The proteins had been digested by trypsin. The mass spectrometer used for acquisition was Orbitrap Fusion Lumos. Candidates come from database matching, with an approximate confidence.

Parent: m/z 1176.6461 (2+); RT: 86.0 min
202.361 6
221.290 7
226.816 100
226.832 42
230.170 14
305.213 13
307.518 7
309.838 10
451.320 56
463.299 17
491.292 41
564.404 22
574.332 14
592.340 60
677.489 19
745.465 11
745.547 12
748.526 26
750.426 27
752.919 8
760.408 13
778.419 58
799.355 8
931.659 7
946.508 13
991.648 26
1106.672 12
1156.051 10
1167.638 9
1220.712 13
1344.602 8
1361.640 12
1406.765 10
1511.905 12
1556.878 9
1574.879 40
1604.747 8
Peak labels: y1 451.320; y2 564.404; y3 677.489; y4 748.526; y7 991.648; y8 1106.672; y9 1220.712; y11 1406.765; y13 1574.879; b1 491.292; b2 592.340; b3 778.419; b5 946.508; b9 1361.640; b12 1604.747; b2-H2O 574.332; b3-H2O 760.408; b9-NH3 1344.602; a1 463.299; a3 750.426; p-H2O^2 1167.638; intact tag 305.213
First choice: [TMTpro]-WTWPAGENDGSVALLK[TMTpro], 99%
Modifications: a TMTpro tag on the N-terminus and a TMTpro tag on K16
Chemical formula: C96[13C]14H168N22[15N]4O30
Theoretical neutral mass: 2351.2771 Da
Explained intensity: 66%
Cleavages seen: 11 of 15
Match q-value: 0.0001
Measured neutral mass: 2351.278 Da